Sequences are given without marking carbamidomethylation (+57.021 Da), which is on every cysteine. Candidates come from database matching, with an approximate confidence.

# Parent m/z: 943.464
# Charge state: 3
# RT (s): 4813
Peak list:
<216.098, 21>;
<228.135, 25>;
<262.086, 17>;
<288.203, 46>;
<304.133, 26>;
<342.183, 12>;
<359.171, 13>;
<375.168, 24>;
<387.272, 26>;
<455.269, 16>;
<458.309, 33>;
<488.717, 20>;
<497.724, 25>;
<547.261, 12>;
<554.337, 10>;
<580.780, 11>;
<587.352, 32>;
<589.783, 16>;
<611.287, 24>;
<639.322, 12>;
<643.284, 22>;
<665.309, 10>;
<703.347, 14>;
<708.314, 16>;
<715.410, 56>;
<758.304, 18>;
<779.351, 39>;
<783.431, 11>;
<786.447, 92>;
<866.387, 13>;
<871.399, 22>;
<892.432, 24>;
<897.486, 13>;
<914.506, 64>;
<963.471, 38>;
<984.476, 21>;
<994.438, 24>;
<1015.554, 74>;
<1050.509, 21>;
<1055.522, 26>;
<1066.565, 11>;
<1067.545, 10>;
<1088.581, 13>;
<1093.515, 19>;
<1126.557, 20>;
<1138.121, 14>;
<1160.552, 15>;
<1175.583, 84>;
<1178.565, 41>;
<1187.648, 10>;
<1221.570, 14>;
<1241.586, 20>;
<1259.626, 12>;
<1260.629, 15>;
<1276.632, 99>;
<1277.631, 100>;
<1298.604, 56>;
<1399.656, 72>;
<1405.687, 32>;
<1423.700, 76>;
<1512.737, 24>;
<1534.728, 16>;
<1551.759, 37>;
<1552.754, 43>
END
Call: LAPDMHNLASQVQFTCTQAQEAVLR 0.99
Mods: only the fixed ones
Chemical formula: C120H194N36O39S2
Monoisotopic mass: 2827.3745 Da
Explained intensity: 67%
Protein match: DUF1993 domain-containing protein (MXAN_2164, Q1DAD6)
Protein positions: 44-68
Species: Myxococcus xanthus
Measured neutral mass: 2827.370 Da
Assignments: {"internal SQ": 216.098, "internal NL": 228.135, "internal TC": 262.086, "y2": 288.203, "y3": 387.272, "y4": 458.309, "b11-H2O^2": 580.780, "y5": 587.352, "b11^2": 589.783, "b12^2": 639.322, "b6": 665.309, "b13^2": 703.347, "internal PDMHNL": 708.314, "y6": 715.410, "b7": 779.351, "y7": 786.447, "b8": 892.432, "y8-NH3": 897.486, "y8": 914.506, "b9": 963.471, "y9": 1015.554, "b10": 1050.509, "b11-H2O": 1160.552, "y10": 1175.583, "b11": 1178.565, "b22^2": 1221.570, "b12-H2O": 1259.626, "b12-H2O+i": 1260.629, "y11": 1276.632, "b12": 1277.631, "b13": 1405.687, "y12": 1423.700, "y13": 1551.759, "b14": 1552.754}

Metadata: Source organism: Myxococcus xanthus DK 1622. Recorded for this sample: strain: DK1622 derivative. The protease here was trypsin. The measurements were made on Q Exactive.